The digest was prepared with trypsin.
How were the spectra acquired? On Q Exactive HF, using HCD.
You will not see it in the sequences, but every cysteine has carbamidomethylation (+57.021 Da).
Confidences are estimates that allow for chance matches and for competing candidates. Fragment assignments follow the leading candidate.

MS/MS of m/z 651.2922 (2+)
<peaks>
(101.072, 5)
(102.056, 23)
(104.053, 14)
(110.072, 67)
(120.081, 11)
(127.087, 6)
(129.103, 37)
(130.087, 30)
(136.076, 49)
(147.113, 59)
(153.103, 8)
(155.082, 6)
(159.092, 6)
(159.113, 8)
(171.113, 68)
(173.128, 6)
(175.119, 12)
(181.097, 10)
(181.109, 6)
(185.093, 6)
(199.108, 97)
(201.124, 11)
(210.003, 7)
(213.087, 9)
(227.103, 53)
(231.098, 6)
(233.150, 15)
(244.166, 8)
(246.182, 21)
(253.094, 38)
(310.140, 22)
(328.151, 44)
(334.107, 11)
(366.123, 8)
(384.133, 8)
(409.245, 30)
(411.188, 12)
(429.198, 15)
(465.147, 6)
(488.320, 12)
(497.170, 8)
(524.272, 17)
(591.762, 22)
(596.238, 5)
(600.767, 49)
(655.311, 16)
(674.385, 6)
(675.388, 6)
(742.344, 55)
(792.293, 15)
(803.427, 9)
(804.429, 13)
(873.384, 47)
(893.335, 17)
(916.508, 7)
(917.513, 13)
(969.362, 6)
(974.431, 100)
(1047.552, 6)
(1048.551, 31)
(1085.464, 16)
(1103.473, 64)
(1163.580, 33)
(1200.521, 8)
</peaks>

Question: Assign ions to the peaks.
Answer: y1 +K (147.113), y2 +V (246.182), y3 +Y (409.245), y4 +D (524.272), y5 +M (655.311), y6 +S (742.344), y7 +M (873.384), y8 +T (974.431), y9 +E (1103.473), y10 +P (1200.521), y10^2+ (600.767), b2 +TP (199.108), b3 +E (328.151), b4 +T (429.198), b8 (893.335), y1-H2O (129.103), y1-NH3 (130.087), y9-H2O (1085.464), y10-H2O^2+ (591.762), b2-H2O (181.097), b3-H2O (310.140), b4-H2O (411.188), a2 (171.113), internal-ET-H2O (213.087), internal-PE (227.103), internal-ET (231.098), internal-SMD (334.107), internal-MSMD (465.147), internal-SMDY (497.170), immonium E (102.056), immonium M (104.053), immonium Y (136.076)

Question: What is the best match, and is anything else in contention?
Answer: TPETMSMDYVK, almost certain, 99%